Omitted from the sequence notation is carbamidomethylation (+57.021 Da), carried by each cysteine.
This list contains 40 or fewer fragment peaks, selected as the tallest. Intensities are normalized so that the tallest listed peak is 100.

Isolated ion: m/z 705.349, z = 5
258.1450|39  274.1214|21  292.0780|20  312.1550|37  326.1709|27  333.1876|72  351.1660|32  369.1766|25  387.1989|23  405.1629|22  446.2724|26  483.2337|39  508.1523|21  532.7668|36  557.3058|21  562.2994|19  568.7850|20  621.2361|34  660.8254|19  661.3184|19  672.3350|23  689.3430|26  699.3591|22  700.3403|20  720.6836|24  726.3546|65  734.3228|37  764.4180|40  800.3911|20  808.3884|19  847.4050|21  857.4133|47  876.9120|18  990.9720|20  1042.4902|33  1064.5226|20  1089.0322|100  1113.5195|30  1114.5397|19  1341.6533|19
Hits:
* SEMCLILESLGIPVEVHHHEVAGQGQN(-17.03)EIGTR: 0.70
Observed mass: 3521.709 Da
Matched peaks:
258.1450|39 [int SLG]  274.1214|21 [int CL]  292.0780|20 [int MC]  312.1550|37 [?]  326.1709|27 [int PVE]  333.1876|72 [y3+]  351.1660|32 [?]  369.1766|25 [?]  387.1989|23 [?]  405.1629|22 [int MCL]  446.2724|26 [y4+]  483.2337|39 [?]  508.1523|21 [b4+]  532.7668|36 [?]  557.3058|21 [y5-H2O+]  562.2994|19 [int PVEVH]  568.7850|20 [?]  621.2361|34 [b5+]  660.8254|19 [?]  661.3184|19 [?]  672.3350|23 [y6+]  689.3430|26 [?]  699.3591|22 [int PVEVHH]  700.3403|20 [?]  720.6836|24 [?]  726.3546|65 [y20+++]  734.3228|37 [b6+]  764.4180|40 [?]  800.3911|20 [y7+]  808.3884|19 [y15++]  847.4050|21 [b7+]  857.4133|47 [y8+]  876.9120|18 [y16++]  990.9720|20 [y18++]  1042.4902|33 [y10+]  1064.5226|20 [?]  1089.0322|100 [y20++]  1113.5195|30 [y11+]  1114.5397|19 [?]  1341.6533|19 [y13+]

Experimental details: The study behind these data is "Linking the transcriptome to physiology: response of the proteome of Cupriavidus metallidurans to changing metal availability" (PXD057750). Material from Cupriavidus metallidurans CH34 was analysed. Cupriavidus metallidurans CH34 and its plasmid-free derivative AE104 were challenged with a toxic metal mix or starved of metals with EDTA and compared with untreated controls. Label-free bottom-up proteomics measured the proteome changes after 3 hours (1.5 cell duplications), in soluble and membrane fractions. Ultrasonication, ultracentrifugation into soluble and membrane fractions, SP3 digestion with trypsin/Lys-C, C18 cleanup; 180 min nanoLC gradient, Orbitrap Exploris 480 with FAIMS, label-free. For digestion, trypsin was used. Acquisition: HCD on Orbitrap Exploris 480.